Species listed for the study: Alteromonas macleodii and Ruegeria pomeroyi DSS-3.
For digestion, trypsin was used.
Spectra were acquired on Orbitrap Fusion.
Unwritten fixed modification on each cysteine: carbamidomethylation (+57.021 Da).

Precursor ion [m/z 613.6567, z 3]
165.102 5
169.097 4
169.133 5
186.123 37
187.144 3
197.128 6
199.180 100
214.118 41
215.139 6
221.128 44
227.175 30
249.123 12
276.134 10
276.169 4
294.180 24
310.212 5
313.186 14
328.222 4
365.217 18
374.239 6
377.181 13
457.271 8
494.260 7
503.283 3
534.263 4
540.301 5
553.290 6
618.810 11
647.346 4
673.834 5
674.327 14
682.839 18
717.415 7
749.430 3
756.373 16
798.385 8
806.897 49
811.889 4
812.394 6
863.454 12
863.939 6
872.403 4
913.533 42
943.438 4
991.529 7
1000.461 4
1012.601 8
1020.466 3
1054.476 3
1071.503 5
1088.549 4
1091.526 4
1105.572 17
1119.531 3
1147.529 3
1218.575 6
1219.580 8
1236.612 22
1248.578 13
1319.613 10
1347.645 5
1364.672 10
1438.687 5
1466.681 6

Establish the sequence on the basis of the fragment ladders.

The 3+ precursor ion, m/z 613.6567, has neutral mass 1837.948 Da.

Reading from the C-terminal end, the y series starts at water plus a proton (19.018):
y2 294.180: +275.162 = a gap that fits F + K (order open)
y3 365.217: +71.037 = A
y4 494.260: +129.043 = E
y6 749.430: +255.170 = a gap that fits R + V (order open)
y8 991.529: +242.099 = a gap that fits N + Q (order open)
y9 1105.572: +114.043 = N
y10 1236.612: +131.040 = M
y11 1364.672: +128.060 = Q
Gap between the last y ion and the whole peptide (MH+): 474.28 = a gap that this step does not resolve

We read the b series from the N-terminus, starting from a proton (1.007):
b2 227.175: +226.168 = a gap consistent with L/I + L/I
b3 328.222: +101.047 = T

Joining the ladders at b 328.222 and y 1364.672: 147.07 = F

Partial sequence: [gap 226.168]TFQMN[gap 242.099][gap 255.170]EA[gap 275.162].

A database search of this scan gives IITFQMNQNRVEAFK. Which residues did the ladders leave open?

226.168 = II (calculated 226.168)
242.099 = QN (calculated 242.102)
255.170 = RV (calculated 255.170)
275.162 = FK (calculated 275.163)
Whole peptide: calculated 1837.951 Da, measured 1837.948.

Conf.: confident, 99%
Fragment annotation: 294.18 -> y2 +FK, 365.22 -> y3 +A, 494.26 -> y4 +E, 749.43 -> y6 +RV, 991.53 -> y8 +QN, 1105.57 -> y9 +N, 553.29 -> y9++, 1236.61 -> y10 +M, 618.81 -> y10++, 1364.67 -> y11 +Q, 682.84 -> y11++, 756.37 -> y12++ +F, 806.90 -> y13++ +T, 227.18 -> b2 +II, 328.22 -> b3 +T, 276.17 -> y2-H2O, 1088.55 -> y9-NH3, 1219.58 -> y10-NH3, 1347.65 -> y11-NH3, 673.83 -> y11-H2O++, 674.33 -> y11-NH3++, 798.39 -> y13-NH3++, 310.21 -> b3-H2O, 199.18 -> a2, 187.14 -> int IT-CO, 197.13 -> int IT-H2O, 215.14 -> int IT, 221.13 -> int TF-CO, 249.12 -> int TF, 276.13 -> int FQ, 377.18 -> int TFQ
Another precursor seems to contribute: NVVPVTLELGGK, charge 2, m/z 613.36; its peaks: 214.12 -> b2, 313.19 -> b3, 374.24 -> y4, 503.28 -> y5, 717.42 -> y7, 913.53 -> y9, 1012.60 -> y10